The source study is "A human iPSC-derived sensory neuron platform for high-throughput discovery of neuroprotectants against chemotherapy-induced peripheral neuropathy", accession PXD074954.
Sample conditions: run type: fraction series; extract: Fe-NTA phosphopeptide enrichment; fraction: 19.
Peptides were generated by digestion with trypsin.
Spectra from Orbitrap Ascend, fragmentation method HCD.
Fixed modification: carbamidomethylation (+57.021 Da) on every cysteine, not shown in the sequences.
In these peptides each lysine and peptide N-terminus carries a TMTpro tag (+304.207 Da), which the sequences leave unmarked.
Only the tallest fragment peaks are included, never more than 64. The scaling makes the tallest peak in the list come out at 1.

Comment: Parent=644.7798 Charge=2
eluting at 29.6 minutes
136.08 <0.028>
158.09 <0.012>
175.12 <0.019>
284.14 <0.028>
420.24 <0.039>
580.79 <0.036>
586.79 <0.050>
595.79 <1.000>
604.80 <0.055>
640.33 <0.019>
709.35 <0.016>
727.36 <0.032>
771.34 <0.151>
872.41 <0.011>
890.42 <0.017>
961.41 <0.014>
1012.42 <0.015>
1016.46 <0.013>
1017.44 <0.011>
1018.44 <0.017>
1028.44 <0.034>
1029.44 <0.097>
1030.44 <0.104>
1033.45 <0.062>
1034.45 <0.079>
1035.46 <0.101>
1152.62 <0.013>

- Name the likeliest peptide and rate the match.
  DGYSYGS(+79.97)R, probability 0.98

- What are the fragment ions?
  136.08 -> immonium Y, 158.09 -> y1-NH3, 175.12 -> y1, 420.24 -> b1, 595.79 -> precursor-H3PO4^2, 640.33 -> b3, 709.35 -> b4-H2O, 727.36 -> b4, 771.34 -> y7-H3PO4, 872.41 -> b5-H2O, 890.42 -> b5, 1016.46 -> b7-H3PO4

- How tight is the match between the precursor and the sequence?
  Error in ppm: -0.5 (calculated m/z 644.7801).

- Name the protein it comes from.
  Serine/arginine-rich splicing factor 6 (SRSF6, Q13247), residues 78 to 85.

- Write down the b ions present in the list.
  b1, b3, b4 and b5.

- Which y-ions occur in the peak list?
  y1.